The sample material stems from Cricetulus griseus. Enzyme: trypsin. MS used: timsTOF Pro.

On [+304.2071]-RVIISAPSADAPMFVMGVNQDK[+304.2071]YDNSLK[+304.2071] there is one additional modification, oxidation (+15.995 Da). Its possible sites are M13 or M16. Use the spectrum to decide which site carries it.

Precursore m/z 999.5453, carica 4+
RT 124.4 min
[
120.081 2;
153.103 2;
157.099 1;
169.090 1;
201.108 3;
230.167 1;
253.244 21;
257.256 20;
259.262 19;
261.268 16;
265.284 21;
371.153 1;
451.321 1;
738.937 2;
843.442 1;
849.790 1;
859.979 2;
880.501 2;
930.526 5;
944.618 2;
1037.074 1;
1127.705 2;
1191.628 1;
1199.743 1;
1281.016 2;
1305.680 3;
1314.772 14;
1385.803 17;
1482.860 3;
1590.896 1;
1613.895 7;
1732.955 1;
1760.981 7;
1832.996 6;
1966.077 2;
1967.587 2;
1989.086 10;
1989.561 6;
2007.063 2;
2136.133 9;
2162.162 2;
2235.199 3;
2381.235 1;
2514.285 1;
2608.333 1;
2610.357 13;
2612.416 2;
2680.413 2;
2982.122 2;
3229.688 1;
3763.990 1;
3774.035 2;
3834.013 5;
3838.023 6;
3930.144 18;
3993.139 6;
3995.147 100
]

The assignment to M16 agrees with b(13) at 1613.895, b(14) at 1760.981 and y(13) at 2136.133, while the assignment to M13 does not. Site assignment: M16 ([+304.2071]-RVIISAPSADAPMFVM[+15.9949]GVNQDK[+304.2071]YDNSLK[+304.2071]).

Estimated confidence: 0.99
Peaks accounted for: imm. F (120.081); int PSAD (371.153); y(1) (451.321); y(9)++ (859.979); y(5) (880.501); b(15)++ (930.526); b(6) (944.618); y(15)++ (1191.628); b(9) (1199.743); y(17)++ (1305.680); b(10) (1314.772); b(11) (1385.803); b(12) (1482.860); y(8) (1590.896); b(13) (1613.895); b(14) (1760.981); y(10) (1832.996); y(12) (1989.086); b(16) (2007.063); y(13) (2136.133); y(14) (2235.199); y(17) (2610.357); p (3995.147)